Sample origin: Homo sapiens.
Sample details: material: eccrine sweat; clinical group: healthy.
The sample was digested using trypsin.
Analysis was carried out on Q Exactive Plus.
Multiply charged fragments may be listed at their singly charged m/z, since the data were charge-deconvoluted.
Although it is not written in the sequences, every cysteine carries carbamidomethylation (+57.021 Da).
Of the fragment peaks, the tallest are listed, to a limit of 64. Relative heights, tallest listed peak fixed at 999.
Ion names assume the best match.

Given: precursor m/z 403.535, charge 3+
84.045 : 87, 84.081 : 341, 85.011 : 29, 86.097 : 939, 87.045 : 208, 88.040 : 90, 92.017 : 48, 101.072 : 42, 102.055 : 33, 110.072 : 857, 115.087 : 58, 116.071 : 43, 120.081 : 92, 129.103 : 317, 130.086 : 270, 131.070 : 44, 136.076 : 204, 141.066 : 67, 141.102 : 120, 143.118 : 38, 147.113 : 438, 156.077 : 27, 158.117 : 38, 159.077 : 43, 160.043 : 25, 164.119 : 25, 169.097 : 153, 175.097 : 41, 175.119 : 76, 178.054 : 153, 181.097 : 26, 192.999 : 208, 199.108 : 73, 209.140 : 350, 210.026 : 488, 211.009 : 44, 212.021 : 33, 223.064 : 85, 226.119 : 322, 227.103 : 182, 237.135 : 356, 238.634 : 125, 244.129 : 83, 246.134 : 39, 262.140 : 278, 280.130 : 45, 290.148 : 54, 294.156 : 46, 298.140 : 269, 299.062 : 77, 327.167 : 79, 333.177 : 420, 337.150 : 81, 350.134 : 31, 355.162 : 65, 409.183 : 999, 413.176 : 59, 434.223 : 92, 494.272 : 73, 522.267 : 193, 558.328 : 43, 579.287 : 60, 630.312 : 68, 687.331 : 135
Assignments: 84.081: imm(K-NH3), 86.097: imm(L/I), 88.040: imm(D), 110.072: imm(H), 129.103: y1-H2O, 130.086: y1-NH3, 147.113: y1, 209.140: a2, 237.135: b2, 244.129: y2-H2O, 262.140: y2, 280.130: int(N[-17.0265]VT-H2O), 290.148: b6^2, 294.156: b3, 298.140: int(N[-17.0265]VT), 333.177: y3, 355.162: int(GN[-17.0265]VT), 409.183: b4, 434.223: y4, 494.272: a5, 522.267: b5, 579.287: b6, 630.312: y6, 687.331: y7
Peptide candidates:
  HVGDLGN[-17.0265]VTADK (prob. 75%)
Precursor neutral mass: 1207.583 Da